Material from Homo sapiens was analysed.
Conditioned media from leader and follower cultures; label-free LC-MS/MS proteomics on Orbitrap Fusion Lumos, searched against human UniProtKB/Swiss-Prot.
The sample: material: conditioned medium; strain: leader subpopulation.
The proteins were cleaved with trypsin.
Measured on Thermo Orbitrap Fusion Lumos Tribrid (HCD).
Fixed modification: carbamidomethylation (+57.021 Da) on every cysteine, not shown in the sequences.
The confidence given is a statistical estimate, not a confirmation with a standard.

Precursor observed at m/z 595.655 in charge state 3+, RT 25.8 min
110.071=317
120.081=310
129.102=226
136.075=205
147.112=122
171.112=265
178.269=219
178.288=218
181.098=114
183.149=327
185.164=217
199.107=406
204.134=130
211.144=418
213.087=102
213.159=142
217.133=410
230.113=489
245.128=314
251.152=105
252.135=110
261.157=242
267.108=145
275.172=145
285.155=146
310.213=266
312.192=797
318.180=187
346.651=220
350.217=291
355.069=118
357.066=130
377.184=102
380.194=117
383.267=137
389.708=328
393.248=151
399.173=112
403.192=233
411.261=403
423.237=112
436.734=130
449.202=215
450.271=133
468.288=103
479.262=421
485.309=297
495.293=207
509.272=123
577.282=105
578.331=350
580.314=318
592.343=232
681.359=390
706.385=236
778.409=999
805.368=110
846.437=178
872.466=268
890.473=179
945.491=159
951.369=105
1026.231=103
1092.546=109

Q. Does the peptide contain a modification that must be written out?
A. No modification to report.

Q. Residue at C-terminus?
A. K, lysine.

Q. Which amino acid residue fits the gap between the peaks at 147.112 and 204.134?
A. Delta = 57.022; match: glycine (G) (residue mass 57.021).

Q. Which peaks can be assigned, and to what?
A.
  778.409 y(8)
  479.262 b(4)
  681.359 y(7)
  389.708 y(8)++
  580.314 y(6)
  110.071 immonium H
  120.081 immonium F
  350.217 b(3)
  706.385 b(6)
  592.343 b(5)
  129.102 y(1)-H2O
  185.164 a(2)
  890.473 b(8)-H2O
  275.172 y(3)
  213.159 b(2)
  204.134 y(2)
  509.272 y(5)
  147.112 y(1)
  380.194 int. HEL
  377.184 int. ASFA

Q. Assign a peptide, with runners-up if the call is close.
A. IVHELNTTVPTASFAGK (99%)